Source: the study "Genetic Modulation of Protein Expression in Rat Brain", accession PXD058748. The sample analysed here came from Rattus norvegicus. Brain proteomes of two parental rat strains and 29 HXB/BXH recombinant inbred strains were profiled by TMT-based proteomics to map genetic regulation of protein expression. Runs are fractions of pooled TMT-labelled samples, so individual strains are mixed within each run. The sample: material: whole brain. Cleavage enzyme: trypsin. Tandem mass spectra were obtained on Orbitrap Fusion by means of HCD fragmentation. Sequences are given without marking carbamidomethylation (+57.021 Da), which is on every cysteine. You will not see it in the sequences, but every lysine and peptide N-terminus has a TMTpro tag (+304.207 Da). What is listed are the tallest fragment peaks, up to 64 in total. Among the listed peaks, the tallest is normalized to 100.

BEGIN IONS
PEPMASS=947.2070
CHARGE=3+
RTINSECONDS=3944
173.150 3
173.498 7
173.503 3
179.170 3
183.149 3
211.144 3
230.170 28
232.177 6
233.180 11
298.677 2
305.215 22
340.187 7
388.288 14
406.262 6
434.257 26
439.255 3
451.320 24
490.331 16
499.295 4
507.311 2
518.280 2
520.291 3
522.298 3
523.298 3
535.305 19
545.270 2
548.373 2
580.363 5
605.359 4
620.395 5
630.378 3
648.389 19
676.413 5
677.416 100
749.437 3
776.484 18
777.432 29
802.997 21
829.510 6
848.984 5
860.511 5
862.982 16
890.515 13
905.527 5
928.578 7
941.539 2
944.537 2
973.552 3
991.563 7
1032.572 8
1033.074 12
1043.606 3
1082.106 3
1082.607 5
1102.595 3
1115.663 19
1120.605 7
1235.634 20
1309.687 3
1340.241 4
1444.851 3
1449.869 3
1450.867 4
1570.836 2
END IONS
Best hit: ETIELTEDGKPLEVPEK (0.99)
PTMs: only the fixed ones | Chemical formula: C108[13C]21H214N22[15N]6O41 | Calculated monoisotopic mass: 2838.6048 Da | Explained intensity: 76% | Source protein: Vesicular glutamate transporter 2 (Slc17a6, Q9JI12) | Residues whose order the peaks leave open: G9-K10, P11-L12
Peak identities: 183.149 (internal-PL-CO) | 211.144 (internal-PL) | 305.215 (intact tag) | 340.187 (internal-PLE) | 406.262 (a1) | 434.257 (b1) | 439.255 (internal-PLEV) | 451.320 (y1) | 490.331 (internal-GK) | 507.311 (a2) | 535.305 (b2) | 580.363 (y2) | 605.359 (internal-DGK) | 620.395 (a3) | 630.378 (b3-H2O) | 648.389 (b3) | 677.416 (y3) | 749.437 (a4) | 776.484 (y4) | 777.432 (b4) | 802.997 (y9 2+) | 860.511 (y10 2+) | 862.982 (b10 2+) | 890.515 (b5) | 905.527 (y5) | 941.539 (p-NH3 3+) | 973.552 (b6-H2O) | 991.563 (b6) | 1032.572 (b13 2+) | 1033.074 (b13 2+ isotope) | 1082.106 (b14 2+) | 1082.607 (b14 2+ isotope) | 1102.595 (b7-H2O) | 1115.663 (y7) | 1120.605 (b7) | 1235.634 (b8)